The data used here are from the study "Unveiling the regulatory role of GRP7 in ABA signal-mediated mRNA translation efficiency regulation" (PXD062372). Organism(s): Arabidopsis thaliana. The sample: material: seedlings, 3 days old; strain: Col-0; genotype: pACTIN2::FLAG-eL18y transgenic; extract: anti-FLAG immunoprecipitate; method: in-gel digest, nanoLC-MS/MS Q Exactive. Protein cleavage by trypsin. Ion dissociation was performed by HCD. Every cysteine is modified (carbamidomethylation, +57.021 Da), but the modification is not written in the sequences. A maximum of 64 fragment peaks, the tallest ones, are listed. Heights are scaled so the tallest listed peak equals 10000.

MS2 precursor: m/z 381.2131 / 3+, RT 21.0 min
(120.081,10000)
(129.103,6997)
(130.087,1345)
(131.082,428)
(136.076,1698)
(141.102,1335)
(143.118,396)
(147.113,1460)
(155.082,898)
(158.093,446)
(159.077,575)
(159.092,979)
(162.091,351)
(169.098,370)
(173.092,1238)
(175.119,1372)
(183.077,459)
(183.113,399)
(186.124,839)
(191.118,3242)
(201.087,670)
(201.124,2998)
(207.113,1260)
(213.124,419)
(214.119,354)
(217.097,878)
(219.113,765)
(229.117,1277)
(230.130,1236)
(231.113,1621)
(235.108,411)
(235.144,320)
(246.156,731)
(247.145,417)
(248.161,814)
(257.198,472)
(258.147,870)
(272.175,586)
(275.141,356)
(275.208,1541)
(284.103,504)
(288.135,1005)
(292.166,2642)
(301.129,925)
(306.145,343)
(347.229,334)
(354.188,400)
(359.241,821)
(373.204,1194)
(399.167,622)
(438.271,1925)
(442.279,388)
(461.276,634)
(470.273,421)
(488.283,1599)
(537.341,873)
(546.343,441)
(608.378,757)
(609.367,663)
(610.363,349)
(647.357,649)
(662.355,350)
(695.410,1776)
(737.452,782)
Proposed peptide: VEAFSAVYKK
Assignment confidence: 99%
Competing matches: nothing close
Elemental formula: C54H84N12O15; Calculated mass: 1140.6179 Da; Mass error: -0.4 ppm; Bond coverage: 7 of 9; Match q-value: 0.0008; Protein: Small ribosomal subunit protein eS7z (RPS7A, Q9C514); Observed mass: 1140.617 Da; Residues the ladder does not order: V1-E2, A3-F4
Assigned peaks:
  120.08 imm F
  129.10 y1-H2O
  201.12 a2
  438.27 y3
  695.41 y6
  136.08 imm Y
  275.21 y2
  147.11 y1
  130.09 y1-NH3
  229.12 b2
  288.14 internal AFS-H2O
  537.34 y4
  258.15 internal SAV
  608.38 y5
  257.20 y2-H2O
  306.15 internal AFS